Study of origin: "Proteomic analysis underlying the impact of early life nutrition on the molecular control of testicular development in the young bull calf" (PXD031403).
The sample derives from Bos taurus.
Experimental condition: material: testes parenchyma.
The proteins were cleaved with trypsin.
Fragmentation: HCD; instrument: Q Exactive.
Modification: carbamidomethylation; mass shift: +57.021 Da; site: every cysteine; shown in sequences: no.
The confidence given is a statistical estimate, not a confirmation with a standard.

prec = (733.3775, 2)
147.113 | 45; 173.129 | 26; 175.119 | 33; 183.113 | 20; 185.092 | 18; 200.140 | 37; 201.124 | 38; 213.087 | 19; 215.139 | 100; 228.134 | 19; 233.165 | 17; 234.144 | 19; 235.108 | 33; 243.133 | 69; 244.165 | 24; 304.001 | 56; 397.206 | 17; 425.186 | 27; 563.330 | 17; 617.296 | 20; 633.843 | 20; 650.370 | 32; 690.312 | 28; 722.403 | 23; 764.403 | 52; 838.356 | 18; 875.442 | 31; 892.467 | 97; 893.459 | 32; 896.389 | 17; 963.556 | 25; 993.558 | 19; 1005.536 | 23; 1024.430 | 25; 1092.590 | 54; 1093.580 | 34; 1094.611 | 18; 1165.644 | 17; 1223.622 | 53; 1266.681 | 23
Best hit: EIMSLQNSFQLR (99%)
Elemental formula: C63H104N18O20S
Theoretical neutral mass: 1464.7395 Da
Mass error: +0.6 ppm
Explained intensity: 52%
Cleavages seen: 8 of 11
Neutral mass: 1464.740 Da
Order taken from the database: E1-I2, F9-L11
Identified fragments:
- 175.119: y1+
- 563.330: y4+
- 650.370: y5+
- 764.403: y6+
- 892.467: y7+
- 1005.536: y8+
- 1092.590: y9+
- 1223.622: y10+
- 243.133: b2+
- 875.442: y7-NH3+
- 215.139: a2+
- 173.129: internal SL-CO
- 183.113: internal SL-H2O
- 201.124: internal SL
- 235.108: internal SF